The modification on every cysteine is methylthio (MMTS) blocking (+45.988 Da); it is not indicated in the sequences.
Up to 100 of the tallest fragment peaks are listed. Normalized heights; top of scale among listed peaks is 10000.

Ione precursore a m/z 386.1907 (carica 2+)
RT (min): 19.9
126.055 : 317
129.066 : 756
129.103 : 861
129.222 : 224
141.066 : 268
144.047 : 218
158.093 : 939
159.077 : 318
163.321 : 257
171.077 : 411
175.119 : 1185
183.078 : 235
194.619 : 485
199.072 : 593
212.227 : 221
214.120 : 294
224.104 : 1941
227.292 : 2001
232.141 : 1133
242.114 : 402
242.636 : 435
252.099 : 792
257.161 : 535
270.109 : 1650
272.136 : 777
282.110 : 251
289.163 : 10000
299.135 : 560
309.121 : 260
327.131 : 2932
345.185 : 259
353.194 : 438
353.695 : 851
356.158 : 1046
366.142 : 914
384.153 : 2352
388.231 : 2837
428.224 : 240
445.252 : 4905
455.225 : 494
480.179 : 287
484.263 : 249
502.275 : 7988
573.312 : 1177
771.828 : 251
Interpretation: (-18.01)-ESAGGVGGR
Assignment confidence: medium
Other candidates: none
Observed mass: 770.367 Da
Labelled peaks:
y(3): 289.163
y(6): 502.275
y(5): 445.252
b(4): 327.131
y(4): 388.231
b(5): 384.153
b(3): 270.109
y(1): 175.119
y(7): 573.312
y(2): 232.141
a(5): 356.158
y(1)-NH3: 158.093
b(5)-H2O: 366.142
b(3)-H2O: 252.099
y(3)-NH3: 272.136
internal-AG: 129.066
b(2): 199.072
a(4): 299.135
y(4)++: 194.619
a(2): 171.077
a(3): 242.114
internal-SA: 159.077
internal-GGV: 214.120
internal-SA-H2O: 141.066
b(4)-H2O: 309.121
y(5)-NH3: 428.224

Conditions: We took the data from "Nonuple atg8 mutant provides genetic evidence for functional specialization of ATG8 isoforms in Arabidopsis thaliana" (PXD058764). The sample derives from Arabidopsis thaliana. Seedlings in ½ MS or nitrogen-free ½ MS overnight, 50 µM biotin 1 h; streptavidin pull-down, on-bead trypsin digestion; nanoLC C18 120 min gradient, Orbitrap Exploris 480 DDA with FAIMS (CV −45/−60/−75 V). Sample conditions: strain: Col-0; material: seedlings, 7-day-old; extract: streptavidin pull-down of biotinylated proteins, on-bead trypsin digest. Proteins were digested with trypsin. Fragment spectra were generated by HCD and measured on Orbitrap Exploris 480.